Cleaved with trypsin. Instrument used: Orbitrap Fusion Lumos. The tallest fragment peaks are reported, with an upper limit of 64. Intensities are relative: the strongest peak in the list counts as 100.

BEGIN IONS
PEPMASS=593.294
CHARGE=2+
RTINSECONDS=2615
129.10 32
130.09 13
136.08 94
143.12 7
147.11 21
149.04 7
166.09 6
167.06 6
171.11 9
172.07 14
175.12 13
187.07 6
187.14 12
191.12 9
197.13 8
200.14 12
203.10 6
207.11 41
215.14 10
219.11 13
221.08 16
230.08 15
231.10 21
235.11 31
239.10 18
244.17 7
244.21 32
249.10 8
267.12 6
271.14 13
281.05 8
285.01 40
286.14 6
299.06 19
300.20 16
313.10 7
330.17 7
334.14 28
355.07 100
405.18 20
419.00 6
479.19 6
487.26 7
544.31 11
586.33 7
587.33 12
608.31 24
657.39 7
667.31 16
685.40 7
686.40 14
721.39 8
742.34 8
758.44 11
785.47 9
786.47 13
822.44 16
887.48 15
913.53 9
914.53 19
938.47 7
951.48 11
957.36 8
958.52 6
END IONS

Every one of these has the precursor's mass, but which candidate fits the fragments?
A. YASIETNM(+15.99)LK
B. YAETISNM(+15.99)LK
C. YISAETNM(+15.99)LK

The answer is B, YAETISNM(+15.99)LK. Counting the matched b and y ions gives 3 for A, 6 for B and 1 for C.

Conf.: confident, 99%
Peak labels: 136.08 (Y immonium), 207.11 (a2), 129.10 (y1-H2O), 235.11 (b2), 608.31 (y5), 147.11 (y1), 822.44 (y7), 887.48 (y8-CH4SO), 130.09 (y1-NH3), 758.44 (y7-CH4SO), 951.48 (y8), 544.31 (y5-CH4SO), 721.39 (y6), 657.39 (y6-CH4SO), 958.52 (y9-CH4SO)
Likely co-fragmented peptide: NGVQVVVGTPGR/2 at m/z 591.83, with 172.07 (b2), 175.12 (y1), 271.14 (b3), 487.26 (y5), 586.33 (y6), 685.40 (y7)